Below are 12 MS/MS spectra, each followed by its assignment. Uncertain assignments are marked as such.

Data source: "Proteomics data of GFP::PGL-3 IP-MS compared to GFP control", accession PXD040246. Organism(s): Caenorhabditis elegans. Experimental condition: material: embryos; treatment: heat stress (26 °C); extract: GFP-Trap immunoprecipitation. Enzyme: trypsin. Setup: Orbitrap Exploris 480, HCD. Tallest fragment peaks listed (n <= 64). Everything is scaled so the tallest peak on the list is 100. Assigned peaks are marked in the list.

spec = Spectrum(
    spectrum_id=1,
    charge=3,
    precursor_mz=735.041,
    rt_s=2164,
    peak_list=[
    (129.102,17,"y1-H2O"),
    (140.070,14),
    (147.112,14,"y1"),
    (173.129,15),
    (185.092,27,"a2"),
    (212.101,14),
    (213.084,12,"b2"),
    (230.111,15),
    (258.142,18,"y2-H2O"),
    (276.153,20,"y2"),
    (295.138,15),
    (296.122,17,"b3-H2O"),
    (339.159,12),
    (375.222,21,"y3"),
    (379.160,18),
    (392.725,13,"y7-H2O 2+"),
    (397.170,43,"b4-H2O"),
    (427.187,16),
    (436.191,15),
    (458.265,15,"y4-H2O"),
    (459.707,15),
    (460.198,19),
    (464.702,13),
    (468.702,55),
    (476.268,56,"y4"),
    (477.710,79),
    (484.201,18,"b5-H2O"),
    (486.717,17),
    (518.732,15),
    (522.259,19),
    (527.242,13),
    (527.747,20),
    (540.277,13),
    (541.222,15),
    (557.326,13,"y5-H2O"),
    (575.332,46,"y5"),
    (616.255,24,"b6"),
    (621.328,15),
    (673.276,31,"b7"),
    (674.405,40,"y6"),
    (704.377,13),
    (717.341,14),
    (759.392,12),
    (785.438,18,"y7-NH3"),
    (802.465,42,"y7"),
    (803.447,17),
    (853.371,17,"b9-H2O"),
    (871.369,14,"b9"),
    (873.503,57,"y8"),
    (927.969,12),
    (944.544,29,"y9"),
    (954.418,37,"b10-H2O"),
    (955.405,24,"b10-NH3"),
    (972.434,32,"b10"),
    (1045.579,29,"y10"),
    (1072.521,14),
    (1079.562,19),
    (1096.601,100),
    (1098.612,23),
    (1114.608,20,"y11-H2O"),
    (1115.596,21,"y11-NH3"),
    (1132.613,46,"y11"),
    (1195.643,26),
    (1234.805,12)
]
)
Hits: {"[Gln->pyro-Glu]-QTTTSNGPTTVSTAAQVVTVEK": "almost certain, 99%"}
Molecular formula: C92H155N25O37
Explained intensity: 54%

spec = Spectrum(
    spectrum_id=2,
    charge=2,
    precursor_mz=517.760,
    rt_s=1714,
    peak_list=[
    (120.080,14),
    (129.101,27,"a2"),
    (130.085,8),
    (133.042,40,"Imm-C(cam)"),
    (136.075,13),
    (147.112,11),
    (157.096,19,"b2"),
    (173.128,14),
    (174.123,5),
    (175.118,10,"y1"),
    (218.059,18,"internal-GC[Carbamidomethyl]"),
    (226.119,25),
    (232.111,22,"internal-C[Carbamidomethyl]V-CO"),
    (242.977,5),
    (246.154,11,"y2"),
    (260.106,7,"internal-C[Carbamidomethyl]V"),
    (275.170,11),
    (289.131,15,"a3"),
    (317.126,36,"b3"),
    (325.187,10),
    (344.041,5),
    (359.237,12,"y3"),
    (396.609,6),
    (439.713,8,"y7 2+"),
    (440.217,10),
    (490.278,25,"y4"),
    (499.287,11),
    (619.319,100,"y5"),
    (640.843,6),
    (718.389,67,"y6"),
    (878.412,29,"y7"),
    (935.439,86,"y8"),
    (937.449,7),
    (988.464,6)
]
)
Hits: {"VGC[Carbamidomethyl]VEMIAR": "almost certain, 99%"}
Molecular formula: C42H75N13O13S2
Explained intensity: 76%

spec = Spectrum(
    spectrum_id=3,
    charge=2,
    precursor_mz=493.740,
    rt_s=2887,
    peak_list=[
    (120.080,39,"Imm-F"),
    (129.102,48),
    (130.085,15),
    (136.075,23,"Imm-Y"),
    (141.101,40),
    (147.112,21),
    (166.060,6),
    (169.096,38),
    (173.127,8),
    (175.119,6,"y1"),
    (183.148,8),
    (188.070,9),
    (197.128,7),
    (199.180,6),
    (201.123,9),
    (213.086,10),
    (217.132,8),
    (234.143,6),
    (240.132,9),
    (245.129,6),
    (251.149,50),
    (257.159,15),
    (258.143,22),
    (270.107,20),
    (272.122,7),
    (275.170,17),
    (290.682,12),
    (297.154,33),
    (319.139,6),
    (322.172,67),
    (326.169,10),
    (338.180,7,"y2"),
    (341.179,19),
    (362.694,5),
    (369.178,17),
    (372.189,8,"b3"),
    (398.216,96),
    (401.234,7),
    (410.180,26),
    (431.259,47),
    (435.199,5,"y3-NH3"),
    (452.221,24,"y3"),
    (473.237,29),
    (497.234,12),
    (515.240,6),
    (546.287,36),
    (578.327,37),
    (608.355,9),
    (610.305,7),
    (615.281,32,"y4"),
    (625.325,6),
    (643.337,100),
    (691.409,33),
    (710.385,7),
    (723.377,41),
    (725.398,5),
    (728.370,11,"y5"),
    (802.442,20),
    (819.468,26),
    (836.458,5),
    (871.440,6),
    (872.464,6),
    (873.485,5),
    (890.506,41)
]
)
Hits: {"[Gln->pyro-Glu]-QFLYNYR": "highly likely, 90%"}
Molecular formula: C48H63N11O12
Explained intensity: 12%

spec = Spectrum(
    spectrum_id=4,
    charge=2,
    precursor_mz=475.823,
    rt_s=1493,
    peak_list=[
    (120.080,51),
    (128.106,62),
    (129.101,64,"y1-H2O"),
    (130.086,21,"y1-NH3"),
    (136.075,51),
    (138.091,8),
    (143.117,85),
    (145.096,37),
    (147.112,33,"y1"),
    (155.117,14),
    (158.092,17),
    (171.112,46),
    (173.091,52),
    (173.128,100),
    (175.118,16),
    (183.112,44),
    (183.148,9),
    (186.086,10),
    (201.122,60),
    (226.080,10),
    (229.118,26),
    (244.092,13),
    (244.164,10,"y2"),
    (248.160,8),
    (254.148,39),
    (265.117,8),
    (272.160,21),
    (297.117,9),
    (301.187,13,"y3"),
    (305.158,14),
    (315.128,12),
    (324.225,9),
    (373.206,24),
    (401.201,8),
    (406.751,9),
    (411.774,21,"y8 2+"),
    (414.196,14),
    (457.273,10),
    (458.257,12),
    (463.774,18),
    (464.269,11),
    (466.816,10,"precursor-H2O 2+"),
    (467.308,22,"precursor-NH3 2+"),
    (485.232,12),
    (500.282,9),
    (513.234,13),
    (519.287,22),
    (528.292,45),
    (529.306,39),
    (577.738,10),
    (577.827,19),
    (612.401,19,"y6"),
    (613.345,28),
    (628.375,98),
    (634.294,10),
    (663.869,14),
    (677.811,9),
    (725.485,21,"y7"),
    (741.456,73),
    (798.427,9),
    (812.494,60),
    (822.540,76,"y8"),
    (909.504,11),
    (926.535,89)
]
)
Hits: {"KPLIVVGPK": "highly likely, 90%"}
Molecular formula: C46H83N11O10
Explained intensity: 17%

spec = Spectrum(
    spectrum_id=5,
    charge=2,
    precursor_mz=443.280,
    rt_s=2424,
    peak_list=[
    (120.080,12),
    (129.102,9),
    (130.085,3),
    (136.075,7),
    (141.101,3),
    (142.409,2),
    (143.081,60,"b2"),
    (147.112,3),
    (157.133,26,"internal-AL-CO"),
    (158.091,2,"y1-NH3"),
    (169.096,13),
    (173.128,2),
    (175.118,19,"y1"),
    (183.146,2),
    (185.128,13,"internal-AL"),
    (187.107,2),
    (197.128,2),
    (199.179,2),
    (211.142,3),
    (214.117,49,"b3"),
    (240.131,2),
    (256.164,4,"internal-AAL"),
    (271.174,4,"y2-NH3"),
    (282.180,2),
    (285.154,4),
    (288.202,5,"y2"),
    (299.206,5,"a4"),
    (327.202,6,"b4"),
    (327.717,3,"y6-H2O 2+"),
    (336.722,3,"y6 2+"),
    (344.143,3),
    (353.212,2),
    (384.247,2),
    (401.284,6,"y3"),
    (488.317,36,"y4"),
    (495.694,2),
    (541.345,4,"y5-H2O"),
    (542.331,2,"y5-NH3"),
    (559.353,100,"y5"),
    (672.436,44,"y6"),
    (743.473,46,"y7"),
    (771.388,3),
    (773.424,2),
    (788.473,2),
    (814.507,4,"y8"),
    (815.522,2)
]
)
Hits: {"AAALASLIR": "almost certain, 99%"}
Molecular formula: C39H72N12O11
Explained intensity: 83%

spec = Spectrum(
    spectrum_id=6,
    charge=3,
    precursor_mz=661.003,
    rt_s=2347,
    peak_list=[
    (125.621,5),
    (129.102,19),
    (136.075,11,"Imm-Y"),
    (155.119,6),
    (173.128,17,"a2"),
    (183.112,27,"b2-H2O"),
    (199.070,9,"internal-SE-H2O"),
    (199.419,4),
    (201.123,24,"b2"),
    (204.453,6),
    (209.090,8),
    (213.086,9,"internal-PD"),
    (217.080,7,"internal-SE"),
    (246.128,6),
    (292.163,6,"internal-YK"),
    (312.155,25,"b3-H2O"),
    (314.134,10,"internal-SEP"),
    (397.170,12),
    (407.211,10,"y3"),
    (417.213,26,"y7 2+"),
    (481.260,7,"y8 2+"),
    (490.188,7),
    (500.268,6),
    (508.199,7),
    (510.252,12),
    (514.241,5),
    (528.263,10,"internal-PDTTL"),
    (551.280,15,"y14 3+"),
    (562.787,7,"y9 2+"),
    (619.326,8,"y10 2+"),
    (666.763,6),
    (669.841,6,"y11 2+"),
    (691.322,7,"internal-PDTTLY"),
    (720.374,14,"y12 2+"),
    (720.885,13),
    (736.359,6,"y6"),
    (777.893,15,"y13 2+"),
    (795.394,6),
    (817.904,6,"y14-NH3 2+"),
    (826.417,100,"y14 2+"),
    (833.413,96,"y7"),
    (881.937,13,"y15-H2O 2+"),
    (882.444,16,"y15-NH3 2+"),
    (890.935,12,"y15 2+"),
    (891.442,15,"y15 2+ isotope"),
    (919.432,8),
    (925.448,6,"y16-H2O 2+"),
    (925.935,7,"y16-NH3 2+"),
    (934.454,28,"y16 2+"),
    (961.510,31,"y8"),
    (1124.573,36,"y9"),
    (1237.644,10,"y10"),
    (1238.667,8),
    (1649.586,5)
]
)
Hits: {"LSEPDTTLYKPSLETMR": "almost certain, 99%"}
Molecular formula: C86H141N21O30S
Explained intensity: 81%

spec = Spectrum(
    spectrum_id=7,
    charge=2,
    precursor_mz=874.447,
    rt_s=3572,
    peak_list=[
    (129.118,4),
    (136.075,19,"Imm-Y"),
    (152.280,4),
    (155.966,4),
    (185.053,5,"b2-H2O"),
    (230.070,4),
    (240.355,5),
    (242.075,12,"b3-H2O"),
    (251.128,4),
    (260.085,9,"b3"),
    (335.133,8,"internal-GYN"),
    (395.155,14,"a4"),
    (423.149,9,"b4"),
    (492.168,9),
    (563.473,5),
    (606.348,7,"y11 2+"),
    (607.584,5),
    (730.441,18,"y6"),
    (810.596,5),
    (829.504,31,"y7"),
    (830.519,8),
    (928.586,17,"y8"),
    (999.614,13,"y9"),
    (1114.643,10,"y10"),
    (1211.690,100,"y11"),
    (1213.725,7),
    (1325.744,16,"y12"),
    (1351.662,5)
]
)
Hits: {"DSGYNPDAVVTELVLR": "almost certain, 99%"}
Molecular formula: C76H122N20O27
Explained intensity: 81%

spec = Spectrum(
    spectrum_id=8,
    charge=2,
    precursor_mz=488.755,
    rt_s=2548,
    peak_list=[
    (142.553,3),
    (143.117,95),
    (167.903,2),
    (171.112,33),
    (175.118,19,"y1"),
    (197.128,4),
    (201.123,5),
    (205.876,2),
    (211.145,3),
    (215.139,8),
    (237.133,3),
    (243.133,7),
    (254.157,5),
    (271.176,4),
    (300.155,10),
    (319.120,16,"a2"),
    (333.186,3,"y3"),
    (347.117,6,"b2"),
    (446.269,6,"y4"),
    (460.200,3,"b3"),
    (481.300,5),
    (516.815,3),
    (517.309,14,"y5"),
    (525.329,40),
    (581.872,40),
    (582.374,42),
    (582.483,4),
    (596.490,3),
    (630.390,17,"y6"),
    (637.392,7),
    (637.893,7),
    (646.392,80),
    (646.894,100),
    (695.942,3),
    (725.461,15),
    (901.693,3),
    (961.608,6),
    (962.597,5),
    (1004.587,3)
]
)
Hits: {"C[Carbamidomethyl]WLALASR": "highly likely, 90%"}
Molecular formula: C43H69N13O11S
Explained intensity: 13%

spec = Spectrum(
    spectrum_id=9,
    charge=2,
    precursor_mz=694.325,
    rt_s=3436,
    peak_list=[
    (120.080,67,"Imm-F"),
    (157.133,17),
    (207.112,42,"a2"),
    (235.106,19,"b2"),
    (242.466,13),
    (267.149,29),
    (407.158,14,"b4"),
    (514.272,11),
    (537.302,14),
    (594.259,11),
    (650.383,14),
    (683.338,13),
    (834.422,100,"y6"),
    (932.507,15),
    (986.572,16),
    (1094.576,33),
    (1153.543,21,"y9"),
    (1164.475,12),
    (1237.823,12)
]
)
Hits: {"SFDGFPFTWQR": "highly likely, 90%"}
Molecular formula: C67H86N16O17
Explained intensity: 56%

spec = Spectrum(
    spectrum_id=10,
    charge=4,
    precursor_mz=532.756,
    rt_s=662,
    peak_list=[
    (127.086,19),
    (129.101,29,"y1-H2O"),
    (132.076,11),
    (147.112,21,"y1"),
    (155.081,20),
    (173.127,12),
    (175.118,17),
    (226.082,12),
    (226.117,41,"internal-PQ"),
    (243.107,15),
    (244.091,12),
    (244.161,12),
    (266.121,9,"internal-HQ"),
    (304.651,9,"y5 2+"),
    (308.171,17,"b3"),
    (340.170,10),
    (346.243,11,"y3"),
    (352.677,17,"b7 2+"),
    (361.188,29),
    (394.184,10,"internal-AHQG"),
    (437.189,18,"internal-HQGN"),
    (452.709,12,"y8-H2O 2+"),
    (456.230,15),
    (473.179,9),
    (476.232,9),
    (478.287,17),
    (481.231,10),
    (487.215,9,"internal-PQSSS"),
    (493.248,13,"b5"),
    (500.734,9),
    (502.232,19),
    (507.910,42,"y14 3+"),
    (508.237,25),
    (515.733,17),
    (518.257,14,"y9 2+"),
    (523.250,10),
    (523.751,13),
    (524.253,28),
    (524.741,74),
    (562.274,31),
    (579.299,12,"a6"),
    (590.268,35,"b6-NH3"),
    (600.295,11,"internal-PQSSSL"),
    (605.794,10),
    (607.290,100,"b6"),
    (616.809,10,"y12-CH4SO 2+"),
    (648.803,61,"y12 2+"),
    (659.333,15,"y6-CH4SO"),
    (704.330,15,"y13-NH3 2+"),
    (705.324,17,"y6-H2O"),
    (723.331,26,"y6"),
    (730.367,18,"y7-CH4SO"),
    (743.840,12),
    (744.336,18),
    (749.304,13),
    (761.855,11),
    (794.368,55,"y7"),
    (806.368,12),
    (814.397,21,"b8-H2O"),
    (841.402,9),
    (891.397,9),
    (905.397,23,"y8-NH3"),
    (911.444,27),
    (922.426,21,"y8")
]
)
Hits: {"VAHQGNPQSSSLQADM[Oxidation]DAKK": "almost certain, 99%"}
Molecular formula: C86H142N28O33S
Explained intensity: 55%

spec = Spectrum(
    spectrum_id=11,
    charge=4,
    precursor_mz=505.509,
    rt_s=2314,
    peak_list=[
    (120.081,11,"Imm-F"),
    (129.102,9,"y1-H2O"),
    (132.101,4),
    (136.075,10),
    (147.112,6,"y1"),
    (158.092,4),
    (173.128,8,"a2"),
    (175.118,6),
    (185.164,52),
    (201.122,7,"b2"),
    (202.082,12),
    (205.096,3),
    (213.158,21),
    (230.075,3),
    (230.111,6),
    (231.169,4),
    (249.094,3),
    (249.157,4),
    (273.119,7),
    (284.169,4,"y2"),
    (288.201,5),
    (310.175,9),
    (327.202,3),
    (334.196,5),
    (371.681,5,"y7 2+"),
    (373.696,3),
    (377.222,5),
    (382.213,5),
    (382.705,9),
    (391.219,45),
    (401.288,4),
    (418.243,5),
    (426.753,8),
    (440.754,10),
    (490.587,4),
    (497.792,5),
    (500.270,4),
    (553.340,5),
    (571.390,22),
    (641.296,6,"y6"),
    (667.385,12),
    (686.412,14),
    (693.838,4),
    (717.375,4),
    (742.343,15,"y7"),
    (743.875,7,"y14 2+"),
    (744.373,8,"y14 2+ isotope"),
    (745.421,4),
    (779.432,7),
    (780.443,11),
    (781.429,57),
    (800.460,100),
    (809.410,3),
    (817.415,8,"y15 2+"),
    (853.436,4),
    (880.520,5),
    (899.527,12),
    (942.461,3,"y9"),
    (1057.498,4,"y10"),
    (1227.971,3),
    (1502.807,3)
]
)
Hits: {"ISNAFTSLKDSITGDNAHK": "highly likely, 90%"}
Molecular formula: C86H139N25O31
Explained intensity: 16%

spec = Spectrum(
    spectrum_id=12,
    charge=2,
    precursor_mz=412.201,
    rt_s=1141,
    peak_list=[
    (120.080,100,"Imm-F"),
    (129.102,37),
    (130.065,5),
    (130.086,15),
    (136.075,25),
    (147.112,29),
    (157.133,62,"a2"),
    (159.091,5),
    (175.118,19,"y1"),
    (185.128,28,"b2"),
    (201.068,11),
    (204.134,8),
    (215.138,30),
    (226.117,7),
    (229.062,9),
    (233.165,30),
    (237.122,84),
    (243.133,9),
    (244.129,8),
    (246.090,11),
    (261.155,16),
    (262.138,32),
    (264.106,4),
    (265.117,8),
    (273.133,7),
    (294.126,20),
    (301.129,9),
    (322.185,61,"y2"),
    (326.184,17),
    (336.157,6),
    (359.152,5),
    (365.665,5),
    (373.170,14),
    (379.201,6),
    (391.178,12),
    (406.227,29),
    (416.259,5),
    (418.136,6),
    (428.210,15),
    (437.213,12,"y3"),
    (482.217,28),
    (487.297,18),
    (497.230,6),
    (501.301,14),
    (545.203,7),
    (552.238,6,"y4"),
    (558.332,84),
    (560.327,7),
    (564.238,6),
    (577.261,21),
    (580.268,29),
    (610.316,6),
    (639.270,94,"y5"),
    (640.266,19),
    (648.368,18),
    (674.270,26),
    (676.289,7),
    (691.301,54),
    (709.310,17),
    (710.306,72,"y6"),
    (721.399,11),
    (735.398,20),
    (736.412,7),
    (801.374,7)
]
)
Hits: {"LASDDFR": "more likely than not, 80%", "IASDDFR": "less likely, 20%"}
The sequence fits with Ile and with Leu.